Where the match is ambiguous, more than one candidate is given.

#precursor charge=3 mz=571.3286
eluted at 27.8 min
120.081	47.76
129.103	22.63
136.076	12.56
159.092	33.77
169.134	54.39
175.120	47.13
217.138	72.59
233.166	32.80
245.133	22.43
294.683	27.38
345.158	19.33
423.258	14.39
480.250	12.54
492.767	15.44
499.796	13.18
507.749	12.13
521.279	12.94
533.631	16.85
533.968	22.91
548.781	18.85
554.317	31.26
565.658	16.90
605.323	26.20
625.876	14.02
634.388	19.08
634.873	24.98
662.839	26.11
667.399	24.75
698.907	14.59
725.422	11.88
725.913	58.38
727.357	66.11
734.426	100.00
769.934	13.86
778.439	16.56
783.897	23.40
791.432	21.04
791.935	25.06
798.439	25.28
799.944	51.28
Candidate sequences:
* LMAELRPLAESLGRR 99%
Modified residues: none; Calculated mass: 1710.9563 Da; Precursor error: +4.5 ppm; Share of listed intensity explained: 49%; Bonds covered: 7 of 14; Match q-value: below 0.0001; Protein match: 3-deoxy-D-arabinoheptulosonate-7-phosphate synthase (SAMN02745219_02015, A0A1M6HH68); Neutral mass: 1710.964 Da; Order not shown by the fragments: L5-R6, P7-E10, S11-R14
Fragment matches:
120.081	47.76 <?>
129.103	22.63 <?>
136.076	12.56 <?>
159.092	33.77 <?>
169.134	54.39 <?>
175.120	47.13 <y1>
217.138	72.59 <a2>
233.166	32.80 <?>
245.133	22.43 <b2>
294.683	27.38 <y5++>
345.158	19.33 <?>
423.258	14.39 <?>
480.250	12.54 <?>
492.767	15.44 <?>
499.796	13.18 <y9++>
507.749	12.13 <?>
521.279	12.94 <?>
533.631	16.85 <y14+++>
533.968	22.91 <y14+++ 13C>
548.781	18.85 <?>
554.317	31.26 <?>
565.658	16.90 <precursor-NH3+++>
605.323	26.20 <?>
625.876	14.02 <y11-NH3++>
634.388	19.08 <y11++>
634.873	24.98 <?>
662.839	26.11 <?>
667.399	24.75 <?>
698.907	14.59 <y12++>
725.422	11.88 <y13-H2O++>
725.913	58.38 <y13-NH3++>
727.357	66.11 <?>
734.426	100.00 <y13++>
769.934	13.86 <?>
778.439	16.56 <?>
783.897	23.40 <?>
791.432	21.04 <y14-NH3++>
791.935	25.06 <y14-NH3++ 13C>
798.439	25.28 <?>
799.944	51.28 <y14++>

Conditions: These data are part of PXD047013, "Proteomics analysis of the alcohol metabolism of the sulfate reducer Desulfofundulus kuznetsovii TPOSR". Organism(s): Desulfofundulus sp. TPOSR. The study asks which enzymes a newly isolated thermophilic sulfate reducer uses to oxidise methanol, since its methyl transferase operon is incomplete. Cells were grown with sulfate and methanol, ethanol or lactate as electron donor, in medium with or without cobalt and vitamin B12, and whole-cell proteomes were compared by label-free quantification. Conditions of this sample: strain: TPOSR (DSM 110707); genome: GCF_011393055.1; material: cells; treatment: lactate (20 mM) as electron donor; time: mid-exponential phase. Cleavage enzyme: trypsin. The spectra come from Orbitrap Exploris 480, and fragmentation was by HCD.